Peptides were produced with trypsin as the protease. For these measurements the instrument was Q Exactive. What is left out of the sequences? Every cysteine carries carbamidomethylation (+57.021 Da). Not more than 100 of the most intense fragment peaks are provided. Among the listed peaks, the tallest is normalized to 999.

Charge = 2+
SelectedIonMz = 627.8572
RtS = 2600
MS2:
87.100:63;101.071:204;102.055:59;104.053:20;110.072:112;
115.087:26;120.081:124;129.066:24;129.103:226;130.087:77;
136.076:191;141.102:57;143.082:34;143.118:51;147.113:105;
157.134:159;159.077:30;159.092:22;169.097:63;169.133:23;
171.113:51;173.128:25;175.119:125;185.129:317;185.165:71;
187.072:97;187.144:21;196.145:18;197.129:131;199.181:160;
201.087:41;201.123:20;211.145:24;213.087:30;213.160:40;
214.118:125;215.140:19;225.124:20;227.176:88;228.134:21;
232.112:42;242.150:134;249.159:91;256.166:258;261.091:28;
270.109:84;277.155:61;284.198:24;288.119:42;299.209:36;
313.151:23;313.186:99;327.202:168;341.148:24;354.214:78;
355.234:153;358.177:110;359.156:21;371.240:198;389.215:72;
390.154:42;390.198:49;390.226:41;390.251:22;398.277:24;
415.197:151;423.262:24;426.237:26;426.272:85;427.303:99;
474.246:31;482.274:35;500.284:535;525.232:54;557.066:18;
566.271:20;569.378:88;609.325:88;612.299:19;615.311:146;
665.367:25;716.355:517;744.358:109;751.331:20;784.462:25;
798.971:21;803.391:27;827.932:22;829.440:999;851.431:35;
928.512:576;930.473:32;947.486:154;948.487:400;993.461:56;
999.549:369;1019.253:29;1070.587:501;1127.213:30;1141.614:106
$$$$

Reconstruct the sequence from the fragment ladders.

Since the precursor at m/z 627.8572 has charge 2+, its neutral mass is 1253.700 Da.

y series read C-terminus first; origin at water plus a proton (19.018):
y1 175.119: +156.101 = R
y3 371.240: +196.121 = a gap that fits P + V (order open)
y4 500.284: +129.044 = E
y5 615.311: +115.027 = D
y6 716.355: +101.044 = T
y7 829.440: +113.085 = L/I
y8 928.512: +99.072 = V
y9 999.549: +71.037 = A
y10 1070.587: +71.038 = A
y11 1141.614: +71.027 = A
The whole peptide (MH+) lies 113.09 above the last y ion, matching L/I

b series read N-terminus first; origin at a proton (1.007):
b2 185.129: +184.122 = a gap that fits A + L/I (order open)
b3 256.166: +71.037 = A
b4 327.202: +71.036 = A
b5 426.272: +99.070 = V

The steps fix LAAAVLTDE<gap 196.121>R, where a mass stands for residues that they leave open. Each L may be isoleucine.

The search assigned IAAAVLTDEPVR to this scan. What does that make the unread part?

Gap 196.121 -> PV (196.121)
Its calculated mass is 1253.698 Da, and the precursor gives 1253.700.

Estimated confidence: very high
Assignments: 102.055 imm E, 115.087 internal AA-CO, 143.082 internal AA, 143.118 internal AV-CO, 157.134 a2, 169.133 internal PV-CO, 171.113 internal AV, 175.119 y1, 185.129 b2, 185.165 internal VL-CO, 187.144 internal LT-CO, 197.129 internal PV, 213.160 internal VL, 214.118 internal AAA, 215.140 internal LT, 242.150 internal AAV, 256.166 b3, 284.198 internal AVL, 299.209 a4, 313.186 internal AAAV, 327.202 b4, 354.214 y3-NH3, 355.234 internal AAVL, 371.240 y3, 398.277 a5, 426.272 b5, 482.274 y4-H2O, 500.284 y4, 615.311 y5, 716.355 y6, 829.440 y7, 928.512 y8, 999.549 y9, 1070.587 y10, 1141.614 y11